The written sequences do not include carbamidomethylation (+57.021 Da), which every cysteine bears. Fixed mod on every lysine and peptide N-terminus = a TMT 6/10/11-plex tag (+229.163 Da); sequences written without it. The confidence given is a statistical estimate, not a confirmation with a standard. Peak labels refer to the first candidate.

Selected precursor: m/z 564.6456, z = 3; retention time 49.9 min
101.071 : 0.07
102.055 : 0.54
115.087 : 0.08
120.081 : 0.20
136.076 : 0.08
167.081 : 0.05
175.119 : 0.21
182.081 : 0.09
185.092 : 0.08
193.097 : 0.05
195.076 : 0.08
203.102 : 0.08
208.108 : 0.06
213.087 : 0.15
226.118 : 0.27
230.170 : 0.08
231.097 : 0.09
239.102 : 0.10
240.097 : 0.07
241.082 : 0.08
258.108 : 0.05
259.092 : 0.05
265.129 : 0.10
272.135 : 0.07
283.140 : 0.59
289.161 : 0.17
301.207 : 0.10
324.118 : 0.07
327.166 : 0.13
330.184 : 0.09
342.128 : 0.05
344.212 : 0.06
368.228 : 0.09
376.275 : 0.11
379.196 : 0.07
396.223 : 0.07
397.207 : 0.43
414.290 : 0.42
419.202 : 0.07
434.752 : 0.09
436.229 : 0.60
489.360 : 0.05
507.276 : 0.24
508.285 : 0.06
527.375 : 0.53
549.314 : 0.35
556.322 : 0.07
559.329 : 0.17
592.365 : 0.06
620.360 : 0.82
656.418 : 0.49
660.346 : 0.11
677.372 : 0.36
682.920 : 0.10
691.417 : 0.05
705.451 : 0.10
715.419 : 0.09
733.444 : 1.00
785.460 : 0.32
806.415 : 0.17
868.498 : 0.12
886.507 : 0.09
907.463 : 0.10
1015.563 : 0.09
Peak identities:
mz,ion
101.07,Imm-Q
102.06,Imm-E
120.08,Imm-F
175.12,y_1
230.17,whole tag
272.14,y_2-NH3
289.16,y_2
301.21,b_1
414.29,b_2
419.20,y_3-NH3
436.23,y_3
527.38,b_3
549.31,y_4
656.42,b_4
660.35,y_5-NH3
677.37,y_5
785.46,b_5
806.42,y_6
868.50,b_6-H2O
886.51,b_6
907.46,y_7
Peptide matches: {"ALIEETEQIFNR": 0.99}
PTMs: only the fixed ones | Matched intensity: 45% | Bond coverage: 11 of 11 | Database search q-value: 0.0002 | From protein: FAD-dependent oxidoreductase (E8L03_18010, A0ABX6NJ63) | Taxon: Oceanidesulfovibrio marinus | Precursor neutral mass: 1690.915 Da | Order taken from the database: none

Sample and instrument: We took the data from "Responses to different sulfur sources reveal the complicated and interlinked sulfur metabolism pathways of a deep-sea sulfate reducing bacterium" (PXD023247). The sample is from Oceanidesulfovibrio marinus. Experimental condition: run type: fraction series; strain: CS1; material: cells. Proteolysis was carried out with trypsin. How were the spectra acquired? On Q Exactive Plus, using HCD.